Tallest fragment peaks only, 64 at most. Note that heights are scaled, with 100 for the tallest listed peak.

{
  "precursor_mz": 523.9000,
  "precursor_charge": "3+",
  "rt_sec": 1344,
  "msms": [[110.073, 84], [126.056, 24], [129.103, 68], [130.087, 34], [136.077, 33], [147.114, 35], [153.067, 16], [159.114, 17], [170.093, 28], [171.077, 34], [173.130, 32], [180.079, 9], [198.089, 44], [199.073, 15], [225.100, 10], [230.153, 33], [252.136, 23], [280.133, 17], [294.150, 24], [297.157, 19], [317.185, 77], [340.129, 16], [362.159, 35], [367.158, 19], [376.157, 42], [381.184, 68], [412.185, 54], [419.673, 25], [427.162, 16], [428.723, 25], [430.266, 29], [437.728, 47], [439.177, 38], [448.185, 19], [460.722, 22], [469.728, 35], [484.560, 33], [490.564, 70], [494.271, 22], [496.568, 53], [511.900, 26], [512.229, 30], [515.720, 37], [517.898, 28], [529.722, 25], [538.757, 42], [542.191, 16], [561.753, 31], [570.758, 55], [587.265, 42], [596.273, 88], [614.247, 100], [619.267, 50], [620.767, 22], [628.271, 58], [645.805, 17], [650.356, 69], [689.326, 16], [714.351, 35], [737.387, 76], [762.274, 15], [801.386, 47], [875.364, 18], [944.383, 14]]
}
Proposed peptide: QSVDSDHSGYISM(ox)K
Assignment confidence: good, 90%
Close rivals: none
PTMs: oxidation on M13
Chemical formula: C64H100N18O26S
Precursor mass error: +0.3 ppm
Explained intensity: 68%
Bond coverage: 9 of 13
Observed mass: 1568.678 Da
Order taken from the database: Q1-V3, S5-D6, G9-Y10
Assigned peaks:
110.073,immonium H
129.103,y1-H2O
130.087,y1-NH3
136.077,immonium Y
147.114,y1
198.089,b2-H2O
199.073,b2-NH3
225.100,internal HS
230.153,y2-CH4SO
294.150,y2
297.157,b3-H2O
317.185,y3-CH4SO
340.129,internal SDH
376.157,b7-H2O++
381.184,y3
412.185,b4-H2O
419.673,b8-H2O++
427.162,internal SDHS
430.266,y4-CH4SO
437.728,y8-CH4SO++
448.185,b9-H2O++
460.722,y8-H2O++
469.728,y8++
494.271,y4
517.898,parent-H2O+++
529.722,b10-H2O++
538.757,y10-CH4SO++
561.753,y10-H2O++
570.758,y10++
596.273,y11-CH4SO++
614.247,b6-H2O
619.267,y11-H2O++
628.271,y11++
650.356,y6-CH4SO
714.351,y6
737.387,y7-CH4SO
801.386,y7

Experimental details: The biological material was derived from Homo sapiens. Fragmentation mode: HCD.